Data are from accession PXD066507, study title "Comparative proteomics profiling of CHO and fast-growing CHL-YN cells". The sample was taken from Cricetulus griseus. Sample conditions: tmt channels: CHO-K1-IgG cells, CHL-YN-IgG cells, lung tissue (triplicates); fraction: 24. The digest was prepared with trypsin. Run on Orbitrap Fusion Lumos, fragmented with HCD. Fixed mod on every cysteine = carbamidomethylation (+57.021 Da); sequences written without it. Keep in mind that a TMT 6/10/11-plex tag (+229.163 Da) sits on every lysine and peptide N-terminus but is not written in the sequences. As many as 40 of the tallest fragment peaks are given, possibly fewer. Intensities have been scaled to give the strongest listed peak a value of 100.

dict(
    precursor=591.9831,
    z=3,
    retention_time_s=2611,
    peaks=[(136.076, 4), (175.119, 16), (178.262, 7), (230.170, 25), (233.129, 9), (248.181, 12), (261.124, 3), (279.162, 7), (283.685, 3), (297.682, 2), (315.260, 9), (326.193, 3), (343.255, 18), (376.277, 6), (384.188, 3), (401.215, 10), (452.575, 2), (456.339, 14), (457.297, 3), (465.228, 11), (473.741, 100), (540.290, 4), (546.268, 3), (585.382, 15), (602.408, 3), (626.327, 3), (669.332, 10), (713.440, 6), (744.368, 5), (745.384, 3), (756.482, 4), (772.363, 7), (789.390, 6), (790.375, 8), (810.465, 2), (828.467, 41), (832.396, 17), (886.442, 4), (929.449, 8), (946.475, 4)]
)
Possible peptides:
  LIEQDPYERPER, near certain
Molecular formula: C75[13C]4H125N20[15N]O25 | Precursor error: +0.8 ppm | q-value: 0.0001 | Measured neutral mass: 1772.927 Da
Peak annotations: y1 (175.119) | y3 (401.215) | y4++ (279.162) | y7 (946.475) | y7++ (473.741) | b1 (343.255) | b2 (456.339) | b3 (585.382) | b4 (713.440) | b5 (828.467) | y3-NH3 (384.188) | y4-NH3 (540.290) | y5-NH3 (669.332) | y6-NH3 (832.396) | y7-NH3 (929.449) | y7-NH3++ (465.228) | a1 (315.260) | internal-PY-CO (233.129) | internal-PY (261.124) | internal-PYER (546.268) | internal-PYERPE (772.363) | Imm-Y (136.076) | tag ion (230.170)